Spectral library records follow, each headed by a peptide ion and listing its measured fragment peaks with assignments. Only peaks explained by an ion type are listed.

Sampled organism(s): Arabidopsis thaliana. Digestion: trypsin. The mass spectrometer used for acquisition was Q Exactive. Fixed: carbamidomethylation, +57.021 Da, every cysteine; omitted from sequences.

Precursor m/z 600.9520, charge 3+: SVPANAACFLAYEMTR
<pre>
[133.043, 7] <imm C(cam)>
[136.076, 34] <imm Y>
[159.113, 80] <a2>
[175.120, 10] <y1>
[187.108, 21] <b2>
[283.142, 10] <PAN internal>
[354.179, 7] <PANA internal>
[407.208, 21] <y3>
[425.214, 21] <PANAA internal>
[536.251, 43] <y4>
[585.245, 19] <PANAAC internal>
[699.315, 67] <y5>
[770.351, 100] <y6>
[883.435, 27] <y7>
[1030.501, 11] <y8>
[1190.529, 9] <y9>
[1261.577, 19] <y10>
</pre>
Confidence: 99%